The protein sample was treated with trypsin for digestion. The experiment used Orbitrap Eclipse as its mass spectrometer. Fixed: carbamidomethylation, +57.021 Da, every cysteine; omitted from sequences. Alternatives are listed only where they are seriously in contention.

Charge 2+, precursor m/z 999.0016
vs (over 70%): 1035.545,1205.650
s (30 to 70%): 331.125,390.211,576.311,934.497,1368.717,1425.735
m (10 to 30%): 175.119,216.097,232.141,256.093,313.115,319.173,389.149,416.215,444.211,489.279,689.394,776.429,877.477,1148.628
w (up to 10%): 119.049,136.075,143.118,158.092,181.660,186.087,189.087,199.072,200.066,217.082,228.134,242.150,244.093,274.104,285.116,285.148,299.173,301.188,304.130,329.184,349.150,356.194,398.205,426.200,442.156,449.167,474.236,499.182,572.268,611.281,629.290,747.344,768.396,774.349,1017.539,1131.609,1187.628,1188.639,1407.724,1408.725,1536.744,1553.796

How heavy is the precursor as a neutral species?
A neutral mass of 1995.989 Da follows from (m/z − 1.00728) × 2.

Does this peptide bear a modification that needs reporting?
No modifications to list.

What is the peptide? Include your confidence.
DTGGLQGYGLTGTSISVASGR, confident, 99%

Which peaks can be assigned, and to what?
{"immonium Y": 136.075, "y1-NH3": 158.092, "y1": 175.119, "internal QG": 186.087, "a2": 189.087, "b2-H2O": 199.072, "internal TGG": 216.097, "b2": 217.082, "internal GGL": 228.134, "y2": 232.141, "internal LQ": 242.150, "b3-H2O": 256.093, "b3": 274.104, "internal GLQ": 299.173, "b4-H2O": 313.115, "y3": 319.173, "internal TGGL": 329.184, "b4": 331.125, "internal QGY": 349.150, "internal GGLQ": 356.194, "y4": 390.211, "a5": 416.215, "b5-H2O": 426.200, "b5": 444.211, "y5": 489.279, "b6": 572.268, "y6": 576.311, "b7-H2O": 611.281, "b7": 629.290, "y7": 689.394, "y16-H2O 2+": 768.396, "b8-H2O": 774.349, "y8": 776.429, "y9": 877.477, "y10": 934.497, "y11-H2O": 1017.539, "y11": 1035.545, "y12-NH3": 1131.609, "y12": 1148.628, "y13": 1205.650, "y14": 1368.717, "y15-H2O": 1407.724, "y15-H2O iso1": 1408.725, "y15": 1425.735, "y16": 1553.796}

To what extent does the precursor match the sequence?
The m/z calculates to 999.0004, so the error is +1.3 ppm.

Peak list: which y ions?
y1, y2, y3, y4, y5, y6, y7, y8, y9, y10, y11, y12, y13, y14, y15 and y16.